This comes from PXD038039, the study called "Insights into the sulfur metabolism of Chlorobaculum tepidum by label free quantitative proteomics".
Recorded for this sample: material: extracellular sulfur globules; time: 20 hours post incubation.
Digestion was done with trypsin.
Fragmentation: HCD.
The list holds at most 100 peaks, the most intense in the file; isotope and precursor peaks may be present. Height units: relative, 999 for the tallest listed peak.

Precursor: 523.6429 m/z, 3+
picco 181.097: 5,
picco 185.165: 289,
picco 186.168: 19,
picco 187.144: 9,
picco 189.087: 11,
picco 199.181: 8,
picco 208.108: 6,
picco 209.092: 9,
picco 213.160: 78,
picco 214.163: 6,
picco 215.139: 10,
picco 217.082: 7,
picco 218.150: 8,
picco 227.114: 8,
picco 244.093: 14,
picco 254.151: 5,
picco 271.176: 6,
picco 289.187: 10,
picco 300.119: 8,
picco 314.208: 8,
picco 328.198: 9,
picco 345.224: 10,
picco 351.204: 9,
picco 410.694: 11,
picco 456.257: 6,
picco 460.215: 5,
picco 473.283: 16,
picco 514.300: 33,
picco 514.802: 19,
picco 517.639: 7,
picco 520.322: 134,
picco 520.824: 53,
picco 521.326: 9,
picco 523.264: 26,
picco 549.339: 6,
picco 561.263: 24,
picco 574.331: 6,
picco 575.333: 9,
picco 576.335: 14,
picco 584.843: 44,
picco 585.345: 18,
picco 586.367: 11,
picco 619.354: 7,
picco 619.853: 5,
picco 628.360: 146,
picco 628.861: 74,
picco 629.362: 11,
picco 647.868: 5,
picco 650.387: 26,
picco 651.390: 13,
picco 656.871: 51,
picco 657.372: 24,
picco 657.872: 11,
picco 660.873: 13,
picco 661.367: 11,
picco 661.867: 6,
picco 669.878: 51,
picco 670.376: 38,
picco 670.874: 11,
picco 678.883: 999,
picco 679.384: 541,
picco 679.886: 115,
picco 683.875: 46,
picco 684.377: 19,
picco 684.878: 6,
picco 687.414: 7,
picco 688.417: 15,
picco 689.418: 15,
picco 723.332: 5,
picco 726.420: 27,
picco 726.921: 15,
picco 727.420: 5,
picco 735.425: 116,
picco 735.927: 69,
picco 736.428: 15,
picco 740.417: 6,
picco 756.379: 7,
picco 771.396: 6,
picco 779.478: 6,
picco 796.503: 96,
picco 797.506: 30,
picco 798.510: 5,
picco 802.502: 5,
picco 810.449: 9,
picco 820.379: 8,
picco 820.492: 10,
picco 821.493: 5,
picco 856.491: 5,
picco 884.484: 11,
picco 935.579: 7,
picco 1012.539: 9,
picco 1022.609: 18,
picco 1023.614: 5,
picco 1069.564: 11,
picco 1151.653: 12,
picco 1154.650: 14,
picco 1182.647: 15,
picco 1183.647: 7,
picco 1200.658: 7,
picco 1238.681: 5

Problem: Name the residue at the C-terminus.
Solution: Arginine [R].

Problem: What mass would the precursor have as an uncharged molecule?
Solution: Neutral mass: 1567.907 Da; formula: (m/z − 1.00728) × 3.

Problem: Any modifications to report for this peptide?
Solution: No.

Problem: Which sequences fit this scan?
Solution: VITSESRPLLQGLR (confidence 99%)

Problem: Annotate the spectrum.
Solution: 185.165 = a2, 186.168 = a2 M+1, 187.144 = IT-CO internal, 189.087 = TS internal, 213.160 = b2, 214.163 = b2 M+1, 215.139 = IT internal, 217.082 = SE internal, 271.176 = y2-NH3, 314.208 = b3, 328.198 = y3-NH3, 345.224 = y3, 456.257 = y4-NH3, 460.215 = SESR internal, 473.283 = y4, 517.639 = p-H2O+++, 520.322 = y9++, 520.824 = y9++ M+1, 521.326 = y9++ M+2, 576.335 = y10-NH3++, 584.843 = y10++, 585.345 = y10++ M+1, 586.367 = y5, 619.354 = y11-H2O++, 619.853 = y11-H2O++ M+1, 628.360 = y11++, 628.861 = y11++ M+1, 629.362 = y11++ M+2, 669.878 = y12-H2O++, 670.376 = y12-H2O++ M+1, 670.874 = y12-H2O++ M+2, 678.883 = y12++, 679.384 = y12++ M+1, 679.886 = y12++ M+2, 726.420 = y13-H2O++, 726.921 = y13-H2O++ M+1, 727.420 = y13-H2O++ M+2, 735.425 = y13++, 735.927 = y13++ M+1, 736.428 = y13++ M+2, 779.478 = y7-NH3, 796.503 = y7, 797.506 = y7 M+1, 798.510 = y7 M+2, 935.579 = y8-NH3, 1022.609 = y9-NH3, 1023.614 = y9-NH3 M+1, 1151.653 = y10-NH3, 1238.681 = y11-NH3

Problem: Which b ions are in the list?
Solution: b2 and b3.

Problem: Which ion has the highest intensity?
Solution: The peak at m/z 678.883 is y12++: the last 12 residues (TSESRPLLQGLR), charge 2+.

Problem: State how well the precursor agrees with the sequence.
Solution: From the calculated m/z, 523.6421, an error of +1.5 ppm follows.